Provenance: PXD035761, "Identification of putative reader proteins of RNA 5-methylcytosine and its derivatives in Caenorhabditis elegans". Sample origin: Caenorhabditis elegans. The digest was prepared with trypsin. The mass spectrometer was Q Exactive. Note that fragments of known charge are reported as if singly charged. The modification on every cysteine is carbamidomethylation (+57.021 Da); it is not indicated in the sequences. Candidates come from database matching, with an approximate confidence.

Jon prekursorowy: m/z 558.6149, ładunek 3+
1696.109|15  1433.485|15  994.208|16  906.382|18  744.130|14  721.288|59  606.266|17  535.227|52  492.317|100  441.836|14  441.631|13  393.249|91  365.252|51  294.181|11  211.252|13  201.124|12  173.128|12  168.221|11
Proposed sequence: (+26)-LGPVVIYGQDAECAR (fairly high)
Mass error: -0.8 ppm
Bonds covered: 6 of 14
From protein: Large ribosomal subunit protein uL4 (rpl-4, O02056)
Taxon: Caenorhabditis elegans
Measured neutral mass: 1672.823 Da
Assigned peaks: 294.18 is b3 | 365.25 is a4 | 393.25 is b4 | 492.32 is b5 | 535.23 is y4 | 606.27 is y5 | 721.29 is y6